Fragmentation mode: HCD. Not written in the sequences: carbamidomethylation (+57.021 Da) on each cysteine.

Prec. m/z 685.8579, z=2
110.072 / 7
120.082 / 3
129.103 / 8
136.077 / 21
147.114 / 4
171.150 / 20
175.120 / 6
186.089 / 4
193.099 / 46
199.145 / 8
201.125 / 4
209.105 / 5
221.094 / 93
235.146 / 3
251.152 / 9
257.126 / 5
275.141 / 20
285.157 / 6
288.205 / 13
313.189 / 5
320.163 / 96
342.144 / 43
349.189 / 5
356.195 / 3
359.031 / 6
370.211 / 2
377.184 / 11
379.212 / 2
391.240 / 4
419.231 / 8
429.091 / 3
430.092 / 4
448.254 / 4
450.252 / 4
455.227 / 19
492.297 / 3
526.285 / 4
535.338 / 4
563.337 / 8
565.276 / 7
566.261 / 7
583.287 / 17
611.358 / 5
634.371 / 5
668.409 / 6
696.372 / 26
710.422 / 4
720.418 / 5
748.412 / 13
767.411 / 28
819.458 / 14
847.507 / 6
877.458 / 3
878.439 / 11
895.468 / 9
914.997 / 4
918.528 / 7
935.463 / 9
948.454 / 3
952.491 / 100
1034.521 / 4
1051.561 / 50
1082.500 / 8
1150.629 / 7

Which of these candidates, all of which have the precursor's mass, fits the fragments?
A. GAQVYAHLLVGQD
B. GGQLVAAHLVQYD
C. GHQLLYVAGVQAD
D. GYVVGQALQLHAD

D, peptide GYVVGQALQLHAD. In terms of matched b and y ions, the counts are 2 for A, 1 for B, 0 for C and 13 for D.

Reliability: confident, 99%
Assigned peaks: {"110.07": "H immonium", "136.08": "Y immonium", "171.15": "int. VV-CO", "186.09": "int. GQ", "193.10": "a2", "199.15": "int. VV", "209.11": "int. HA", "221.09": "b2", "251.15": "int. LH", "257.13": "int. GQA", "285.16": "int. VGQ", "313.19": "int. QAL", "320.16": "b3", "342.14": "y3", "356.20": "int. VGQA", "370.21": "int. GQAL", "379.21": "int. QLH", "391.24": "a4", "419.23": "b4", "450.25": "int. QLHA", "455.23": "y4", "492.30": "int. LQLH", "526.29": "y10++", "565.28": "y5-H2O", "566.26": "y5-NH3", "583.29": "y5", "696.37": "y6", "767.41": "y7", "877.46": "y8-H2O", "878.44": "y8-NH3", "895.47": "y8", "935.46": "y9-NH3", "952.49": "y9", "1051.56": "y10", "1150.63": "y11"}